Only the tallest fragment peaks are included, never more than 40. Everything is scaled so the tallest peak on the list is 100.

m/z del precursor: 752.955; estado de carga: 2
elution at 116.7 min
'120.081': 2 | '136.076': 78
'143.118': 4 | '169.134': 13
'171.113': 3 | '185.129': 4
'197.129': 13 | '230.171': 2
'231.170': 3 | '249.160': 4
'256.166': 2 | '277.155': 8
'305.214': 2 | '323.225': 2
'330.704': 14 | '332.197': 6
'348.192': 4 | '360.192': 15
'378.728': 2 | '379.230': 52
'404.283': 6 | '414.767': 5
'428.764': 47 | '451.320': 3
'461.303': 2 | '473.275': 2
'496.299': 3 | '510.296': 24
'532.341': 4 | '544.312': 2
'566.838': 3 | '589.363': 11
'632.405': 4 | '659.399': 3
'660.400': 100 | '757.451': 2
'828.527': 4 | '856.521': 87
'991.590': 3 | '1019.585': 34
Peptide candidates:
* [TMTpro]-VGAGAPVYLAAVL (99%)
Modifications: a TMTpro tag on the N-terminus | Elemental formula: C65[13C]7H118N14[15N]2O18 | Explained intensity: 71% | Cleavages seen: 9 of 12 | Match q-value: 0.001 | Termini: one end was not made by the enzyme | Residues the ladder does not order: L9-A11, V12-L13
Peaks accounted for:
immonium Y: 136.076
int. AV-28: 143.118
int. PV-28: 169.134
int. AV: 171.113
int. LA: 185.129
int. PV: 197.129
y2: 231.170
int. YL-28: 249.160
int. LAA: 256.166
int. YL: 277.155
cleaved tag: 305.214
int. YLA: 348.192
int. PVY: 360.192
b1: 404.283
b2: 461.303
int. PVYL: 473.275
b3: 532.341
int. PVYLA: 544.312
b4: 589.363
a5: 632.405
b5: 660.400
b6: 757.451
a7: 828.527
b7: 856.521
a8: 991.590
b8: 1019.585

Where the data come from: The sample: organism: Homo sapiens; influenza A virus; strain: A549; material: cells; fraction: F13. The proteins had been digested by trypsin. The fragmentation method was HCD.